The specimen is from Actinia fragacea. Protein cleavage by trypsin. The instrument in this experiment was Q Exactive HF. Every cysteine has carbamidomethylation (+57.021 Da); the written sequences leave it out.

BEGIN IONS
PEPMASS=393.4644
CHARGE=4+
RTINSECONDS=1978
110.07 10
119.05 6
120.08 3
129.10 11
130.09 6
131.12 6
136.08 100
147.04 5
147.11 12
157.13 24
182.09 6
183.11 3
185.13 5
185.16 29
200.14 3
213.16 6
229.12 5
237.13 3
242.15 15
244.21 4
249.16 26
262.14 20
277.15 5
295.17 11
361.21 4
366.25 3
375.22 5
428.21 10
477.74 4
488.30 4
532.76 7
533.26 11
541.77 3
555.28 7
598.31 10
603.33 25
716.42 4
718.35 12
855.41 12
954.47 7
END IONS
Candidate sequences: {"YLVLQVHYGHVDK": 0.99}
Molecular formula: C74H111N19O19; Mass error: -1.2 ppm; Explained intensity: 73%; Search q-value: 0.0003
Matched peaks:
m/z 110.07: Imm-H
m/z 129.10: y(1)-H2O
m/z 130.09: y(1)-NH3
m/z 136.08: Imm-Y
m/z 147.11: y(1)
m/z 185.16: int. LV-CO
m/z 213.16: int. LV
m/z 237.13: int. VH
m/z 242.15: int. LQ
m/z 249.16: a(2)
m/z 262.14: y(2)
m/z 277.15: b(2)
m/z 361.21: y(3)
m/z 428.21: y(7)++
m/z 477.74: y(8)++
m/z 532.76: y(9)-H2O++
m/z 533.26: y(9)-NH3++
m/z 541.77: y(9)++
m/z 555.28: y(5)
m/z 598.31: y(10)++
m/z 718.35: y(6)
m/z 855.41: y(7)
m/z 954.47: y(8)